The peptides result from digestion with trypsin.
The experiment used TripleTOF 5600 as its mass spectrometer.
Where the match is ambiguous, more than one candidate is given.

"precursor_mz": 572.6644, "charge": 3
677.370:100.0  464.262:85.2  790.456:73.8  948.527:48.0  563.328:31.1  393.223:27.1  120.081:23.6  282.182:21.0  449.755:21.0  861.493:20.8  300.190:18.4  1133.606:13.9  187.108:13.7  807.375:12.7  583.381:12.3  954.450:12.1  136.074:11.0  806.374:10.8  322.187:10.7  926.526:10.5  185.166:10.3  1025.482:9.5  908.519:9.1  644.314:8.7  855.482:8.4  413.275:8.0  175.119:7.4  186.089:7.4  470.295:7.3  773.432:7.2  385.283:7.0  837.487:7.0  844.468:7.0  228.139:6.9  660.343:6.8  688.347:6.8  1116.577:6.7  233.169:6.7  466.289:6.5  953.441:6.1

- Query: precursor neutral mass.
  From (m/z − 1.00728) × 3 we get 1714.971 Da.

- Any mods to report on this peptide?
  No.

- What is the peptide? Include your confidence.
  VSLIGLGQSALNVAAFR [firm]

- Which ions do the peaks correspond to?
  120.081: Imm-F | 175.119: y1 | 187.108: b2 | 282.182: b3-H2O | 300.190: b3 | 322.187: y2 | 385.283: a4 | 393.223: y3 | 413.275: b4 | 464.262: y4 | 470.295: b5 | 563.328: y5 | 583.381: b6 | 660.343: y6-NH3 | 677.370: y6 | 773.432: y7-NH3 | 790.456: y7 | 837.487: b9-H2O | 844.468: y8-NH3 | 855.482: b9 | 861.493: y8 | 908.519: b10-H2O | 926.526: b10 | 948.527: y9 | 1116.577: y11-NH3 | 1133.606: y11

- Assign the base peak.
  The ion observed at m/z 677.370 is y6. It represents the last 6 residues (NVAAFR), charge 1+.